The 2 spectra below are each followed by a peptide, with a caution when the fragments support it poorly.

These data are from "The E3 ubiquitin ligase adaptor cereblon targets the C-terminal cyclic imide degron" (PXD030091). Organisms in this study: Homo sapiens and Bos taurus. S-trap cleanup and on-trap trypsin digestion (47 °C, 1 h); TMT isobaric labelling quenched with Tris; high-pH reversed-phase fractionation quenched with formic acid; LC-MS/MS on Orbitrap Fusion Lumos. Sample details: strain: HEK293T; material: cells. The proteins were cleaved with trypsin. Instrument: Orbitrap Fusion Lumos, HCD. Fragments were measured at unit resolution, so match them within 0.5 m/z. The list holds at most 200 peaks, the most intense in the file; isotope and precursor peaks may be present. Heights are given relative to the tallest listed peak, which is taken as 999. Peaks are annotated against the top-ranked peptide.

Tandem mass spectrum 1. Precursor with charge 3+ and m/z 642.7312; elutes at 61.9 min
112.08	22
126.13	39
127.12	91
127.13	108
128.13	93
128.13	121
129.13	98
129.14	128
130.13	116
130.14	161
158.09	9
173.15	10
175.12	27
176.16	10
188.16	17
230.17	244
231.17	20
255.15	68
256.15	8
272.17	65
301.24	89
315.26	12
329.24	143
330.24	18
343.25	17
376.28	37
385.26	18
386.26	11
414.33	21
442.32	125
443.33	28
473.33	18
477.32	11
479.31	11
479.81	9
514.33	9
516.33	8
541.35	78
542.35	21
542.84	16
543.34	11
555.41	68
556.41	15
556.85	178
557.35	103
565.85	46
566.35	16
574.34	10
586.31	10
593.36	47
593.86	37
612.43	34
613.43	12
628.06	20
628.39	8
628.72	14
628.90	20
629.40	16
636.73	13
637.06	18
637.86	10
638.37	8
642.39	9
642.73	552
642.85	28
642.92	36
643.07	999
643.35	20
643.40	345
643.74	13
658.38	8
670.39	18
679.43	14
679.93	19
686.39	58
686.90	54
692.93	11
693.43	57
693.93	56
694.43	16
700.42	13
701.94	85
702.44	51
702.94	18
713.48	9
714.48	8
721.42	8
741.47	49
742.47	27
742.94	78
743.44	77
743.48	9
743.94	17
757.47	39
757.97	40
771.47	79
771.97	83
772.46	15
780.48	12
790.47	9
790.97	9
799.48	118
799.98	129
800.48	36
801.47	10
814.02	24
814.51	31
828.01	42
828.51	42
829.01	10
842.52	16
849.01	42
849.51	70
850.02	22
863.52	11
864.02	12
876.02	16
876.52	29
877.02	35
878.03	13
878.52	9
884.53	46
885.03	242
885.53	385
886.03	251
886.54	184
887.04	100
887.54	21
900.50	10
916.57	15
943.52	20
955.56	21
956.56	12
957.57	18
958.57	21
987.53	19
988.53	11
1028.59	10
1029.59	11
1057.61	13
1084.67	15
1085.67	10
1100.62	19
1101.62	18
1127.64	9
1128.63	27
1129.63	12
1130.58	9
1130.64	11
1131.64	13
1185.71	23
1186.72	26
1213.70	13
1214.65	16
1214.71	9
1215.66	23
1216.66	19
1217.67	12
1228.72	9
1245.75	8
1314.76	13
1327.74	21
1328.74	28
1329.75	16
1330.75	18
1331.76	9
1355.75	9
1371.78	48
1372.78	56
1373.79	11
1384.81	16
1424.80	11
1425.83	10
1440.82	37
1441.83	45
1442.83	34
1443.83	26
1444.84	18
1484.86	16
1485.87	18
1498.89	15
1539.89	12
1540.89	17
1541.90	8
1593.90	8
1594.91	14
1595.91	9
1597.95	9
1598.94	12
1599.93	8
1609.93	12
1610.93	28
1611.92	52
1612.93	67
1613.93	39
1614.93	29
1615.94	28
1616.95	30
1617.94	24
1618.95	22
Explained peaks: 442.32: b4 | 771.97: y12^2+ | 742.94: y11^2+ | 849.51: y13^2+ | 555.41: b5 | 686.39: y10^2+ | 741.47: b7 | 1371.78: y10 | 593.36: y8^2+ | 376.28: y1 | 612.43: b6 | 443.33: b4 13C | 742.47: b7 13C | 1185.71: y8 | 385.26: b3 | 1485.87: y11 13C | 1484.86: y11 | 556.41: b5 13C | 916.57: y6 | 1314.76: y9 | 613.43: b6 13C
Likeliest peptide: DLRGLGELRNLTIVK[+229.1629]
ID confidence: outside chance
Other contenders: [+229.1629]-K[+229.1629]VAERPQGTVRAR (outside chance)
The fragments do not clearly separate these candidates.

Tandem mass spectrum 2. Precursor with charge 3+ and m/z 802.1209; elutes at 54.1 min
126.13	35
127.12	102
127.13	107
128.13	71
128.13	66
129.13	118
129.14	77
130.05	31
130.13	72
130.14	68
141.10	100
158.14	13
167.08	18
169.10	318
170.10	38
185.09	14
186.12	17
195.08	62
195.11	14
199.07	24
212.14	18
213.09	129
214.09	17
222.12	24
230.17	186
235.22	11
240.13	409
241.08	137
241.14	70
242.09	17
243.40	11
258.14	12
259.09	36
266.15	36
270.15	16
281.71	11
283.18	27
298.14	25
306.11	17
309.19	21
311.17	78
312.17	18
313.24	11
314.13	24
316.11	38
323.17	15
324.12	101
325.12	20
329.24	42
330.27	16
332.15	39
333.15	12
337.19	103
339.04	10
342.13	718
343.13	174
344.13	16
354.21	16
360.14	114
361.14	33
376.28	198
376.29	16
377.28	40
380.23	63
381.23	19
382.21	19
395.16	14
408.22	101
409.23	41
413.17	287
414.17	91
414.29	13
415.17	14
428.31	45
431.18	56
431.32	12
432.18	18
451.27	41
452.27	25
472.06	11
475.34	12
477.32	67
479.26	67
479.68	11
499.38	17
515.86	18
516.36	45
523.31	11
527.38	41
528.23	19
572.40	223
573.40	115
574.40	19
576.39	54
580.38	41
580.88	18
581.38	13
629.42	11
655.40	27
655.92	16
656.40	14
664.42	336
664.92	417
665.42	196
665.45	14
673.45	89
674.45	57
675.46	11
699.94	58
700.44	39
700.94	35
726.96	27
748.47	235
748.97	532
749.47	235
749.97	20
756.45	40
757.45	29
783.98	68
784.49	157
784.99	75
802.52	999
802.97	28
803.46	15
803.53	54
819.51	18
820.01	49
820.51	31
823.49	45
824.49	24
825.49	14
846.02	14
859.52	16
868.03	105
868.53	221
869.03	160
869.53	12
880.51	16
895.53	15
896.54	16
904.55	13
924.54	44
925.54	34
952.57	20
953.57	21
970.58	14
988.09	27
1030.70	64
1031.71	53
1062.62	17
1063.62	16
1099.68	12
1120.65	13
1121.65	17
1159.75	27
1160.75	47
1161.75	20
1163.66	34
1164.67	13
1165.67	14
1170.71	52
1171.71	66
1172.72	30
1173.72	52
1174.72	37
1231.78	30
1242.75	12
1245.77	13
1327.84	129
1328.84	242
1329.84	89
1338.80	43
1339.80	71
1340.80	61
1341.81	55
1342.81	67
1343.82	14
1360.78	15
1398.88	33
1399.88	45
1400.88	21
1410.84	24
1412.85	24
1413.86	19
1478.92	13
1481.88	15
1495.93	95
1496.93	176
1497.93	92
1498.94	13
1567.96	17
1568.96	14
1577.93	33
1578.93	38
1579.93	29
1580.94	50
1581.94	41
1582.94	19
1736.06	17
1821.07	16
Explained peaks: no ion series assigned
Likeliest peptide: none found